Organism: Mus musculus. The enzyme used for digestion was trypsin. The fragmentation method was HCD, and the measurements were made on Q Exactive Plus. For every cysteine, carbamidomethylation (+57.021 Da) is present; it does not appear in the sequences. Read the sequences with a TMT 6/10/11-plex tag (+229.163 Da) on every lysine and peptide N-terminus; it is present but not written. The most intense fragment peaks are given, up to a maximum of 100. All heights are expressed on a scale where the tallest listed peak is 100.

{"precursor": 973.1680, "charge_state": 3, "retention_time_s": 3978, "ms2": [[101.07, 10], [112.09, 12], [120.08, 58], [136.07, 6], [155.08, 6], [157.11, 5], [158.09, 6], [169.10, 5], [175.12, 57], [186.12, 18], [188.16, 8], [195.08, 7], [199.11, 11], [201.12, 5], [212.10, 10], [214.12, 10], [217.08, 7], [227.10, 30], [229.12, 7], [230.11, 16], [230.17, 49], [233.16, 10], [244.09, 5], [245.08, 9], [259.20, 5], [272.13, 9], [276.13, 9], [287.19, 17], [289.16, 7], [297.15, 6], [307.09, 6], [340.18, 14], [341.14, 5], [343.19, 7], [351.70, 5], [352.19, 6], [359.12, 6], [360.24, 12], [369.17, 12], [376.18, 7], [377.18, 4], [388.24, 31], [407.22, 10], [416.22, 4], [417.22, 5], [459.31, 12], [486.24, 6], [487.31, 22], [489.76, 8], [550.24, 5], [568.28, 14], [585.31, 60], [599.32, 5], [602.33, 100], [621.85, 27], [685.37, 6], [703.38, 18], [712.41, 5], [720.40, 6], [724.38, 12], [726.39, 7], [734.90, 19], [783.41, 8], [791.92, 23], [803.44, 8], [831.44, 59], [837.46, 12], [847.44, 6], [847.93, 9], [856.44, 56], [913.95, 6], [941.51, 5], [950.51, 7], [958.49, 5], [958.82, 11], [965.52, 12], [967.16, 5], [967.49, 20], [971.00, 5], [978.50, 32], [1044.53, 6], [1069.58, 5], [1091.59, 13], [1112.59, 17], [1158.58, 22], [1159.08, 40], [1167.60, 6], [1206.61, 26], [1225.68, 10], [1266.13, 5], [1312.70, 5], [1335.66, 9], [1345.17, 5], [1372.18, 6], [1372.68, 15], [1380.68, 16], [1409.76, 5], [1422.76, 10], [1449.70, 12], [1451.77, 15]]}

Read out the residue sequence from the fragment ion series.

A precursor at m/z 973.1680 with charge 3+ means a neutral mass of 2916.482 Da.

Start at 19.018 (water plus a proton) and follow the y series from the C-terminus:
y1 175.12: +156.10 = R
y2 289.16: +114.04 = N
y3 417.22: +128.06 = Q
y5 585.31: +168.09 = maybe A + P; order not shown
Last y ion to MH+: 2332.18 = residues left unassigned

Series: b; read from: N-terminus; start: a proton (1.007):
b1 287.19: +286.18 = G with the terminal +229.16
b2 388.24: +101.05 = T
b3 487.31: +99.07 = V
b4 602.33: +115.02 = D
b5 703.38: +101.05 = T
b6 831.44: +128.06 = Q
b7 978.50: +147.06 = F
b8 1091.59: +113.09 = L/I
b9 1206.61: +115.02 = D
b10 1335.66: +129.05 = E
b11 1449.70: +114.04 = N

The complement of y 585.31 lies 883.49 from b 1449.70: residues left unassigned

Reading, N- to C-terminus: GTVDTQFLDEN<883.49><168.09>QNR (unresolved stretches are given as masses). L stands for leucine or isoleucine, which have the same mass.

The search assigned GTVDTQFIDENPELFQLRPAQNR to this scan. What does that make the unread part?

PELFQLR weighs 883.492, for the gap of 883.49.
PA weighs 168.090, for the gap of 168.09.
The peptide's calculated mass is 2916.493 Da.

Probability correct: 99%
Labelled peaks: Q immonium at 101.07, R-17 immonium at 112.09, F immonium at 120.08, y1-18 at 157.11, y1-17 at 158.09, internal-PA at 169.10, y1 at 175.12, internal-PE-28 at 199.11, internal-TV at 201.12, internal-NP at 212.10, internal-DT at 217.08, internal-PE at 227.10, internal-ID at 229.12, internal-TQ at 230.11, tag ion at 230.17, internal-EN at 244.09, internal-DE at 245.08, a1 at 259.20, y2-17 at 272.13, internal-QF at 276.13, b1 at 287.19, y2 at 289.16, internal-PAQ at 297.15, internal-PEL at 340.18, internal-ENP at 341.14, internal-DEN at 359.12, a2 at 360.24, internal-FID at 376.18, internal-TQF at 377.18, b2 at 388.24, y3 at 417.22, a3 at 459.31, b3 at 487.31, y5-17 at 568.28, y5 at 585.31, b4 at 602.33, y10^2 at 621.85, b5-18 at 685.37, b5 at 703.38, y6-17 at 724.38, y12-17^2 at 726.39, y12^2 at 734.90, y13-17^2 at 783.41, y13^2 at 791.92, a6 at 803.44, b6 at 831.44, y7-17 at 837.46, y14-18^2 at 847.44, y14-17^2 at 847.93, y14^2 at 856.44, y15^2 at 913.95, a7 at 950.51, y8-17 at 965.52, prec-18^3 at 967.16, prec-17^3 at 967.49, b7 at 978.50, b8 at 1091.59, y9-17 at 1112.59, y19^2 at 1158.58, y19^2+i at 1159.08, b9 at 1206.61, y10-17 at 1225.68, b10 at 1335.66, b22^2 at 1372.18, b22^2+i at 1372.68, b11 at 1449.70, y12-17 at 1451.77